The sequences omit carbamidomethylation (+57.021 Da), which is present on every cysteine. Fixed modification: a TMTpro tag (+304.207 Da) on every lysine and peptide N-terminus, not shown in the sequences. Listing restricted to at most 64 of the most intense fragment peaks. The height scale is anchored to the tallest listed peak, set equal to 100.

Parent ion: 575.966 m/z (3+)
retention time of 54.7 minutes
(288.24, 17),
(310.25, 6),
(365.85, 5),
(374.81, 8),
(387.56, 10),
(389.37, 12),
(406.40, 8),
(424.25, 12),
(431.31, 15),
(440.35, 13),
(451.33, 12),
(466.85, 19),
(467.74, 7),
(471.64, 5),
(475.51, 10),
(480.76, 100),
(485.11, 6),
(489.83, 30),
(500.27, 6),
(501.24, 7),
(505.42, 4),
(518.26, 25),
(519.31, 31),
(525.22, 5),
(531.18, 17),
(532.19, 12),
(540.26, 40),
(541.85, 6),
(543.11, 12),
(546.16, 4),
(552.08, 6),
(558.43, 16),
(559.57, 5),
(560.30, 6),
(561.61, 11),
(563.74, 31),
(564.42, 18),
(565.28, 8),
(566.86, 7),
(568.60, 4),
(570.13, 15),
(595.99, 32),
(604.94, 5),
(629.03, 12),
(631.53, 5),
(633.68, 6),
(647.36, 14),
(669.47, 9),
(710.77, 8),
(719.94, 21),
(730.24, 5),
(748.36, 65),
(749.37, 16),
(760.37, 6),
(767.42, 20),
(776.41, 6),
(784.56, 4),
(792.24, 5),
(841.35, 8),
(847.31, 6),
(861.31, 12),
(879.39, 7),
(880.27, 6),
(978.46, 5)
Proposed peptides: {"GLN(deam)SDSVTEETLR": 0.95}
PTMs: deamidation on N3 | Chemical formula: C65[13C]7H121N17[15N]2O29 | Intensity explained: 60% | Bonds covered: 9 of 12 | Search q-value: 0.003 | Species: Mus musculus | Precursor neutral mass: 1724.876 Da | Residues whose order the peaks leave open: G1-L2, N3-S4, D5-S6
Identified fragments: 288.24 [y_2] | 374.81 [y_6^2+] | 389.37 [y_3] | 424.25 [y_7^2+] | 431.31 [b_6-H2O^2+] | 440.35 [b_6^2+] | 475.51 [b_2] | 480.76 [b_7-H2O^2+] | 489.83 [b_7^2+] | 500.27 [y_4-H2O] | 501.24 [y_4-NH3] | 518.26 [y_4] | 525.22 [y_9^2+] | 540.26 [b_8^2+] | 570.13 [p-H2O^3+] | 595.99 [b_9-H2O^2+] | 604.94 [b_9^2+] | 647.36 [y_5] | 669.47 [b_10^2+] | 719.94 [b_11^2+] | 748.36 [y_6] | 749.37 [y_6 isotope] | 767.42 [b_12-H2O^2+] | 776.41 [b_12^2+] | 847.31 [y_7] | 879.39 [b_6] | 978.46 [b_7]

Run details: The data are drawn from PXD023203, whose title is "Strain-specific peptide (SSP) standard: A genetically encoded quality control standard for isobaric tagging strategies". The sample is from Mus musculus. Mouse liver proteins digested with trypsin, peptides labelled with TMTpro 16-plex, pooled 1:1 across channels, C18 SPE; Orbitrap Eclipse LC-MS with hrMS2, SPS-MS3 or RTS-MS3 acquisition, with or without FAIMS. The sample: material: liver; mixed channels: liver from 8 mouse strains (129S1/SvImJ, A/J, C57BL/6J, CAST/EiJ, NOD/ShiLtJ, NZO/HlLtJ, PWK/PhJ, WSB/EiJ). The enzyme used for digestion was trypsin. Instrument: Orbitrap Eclipse, CID. Fragment m/z values are accurate only to about 0.5.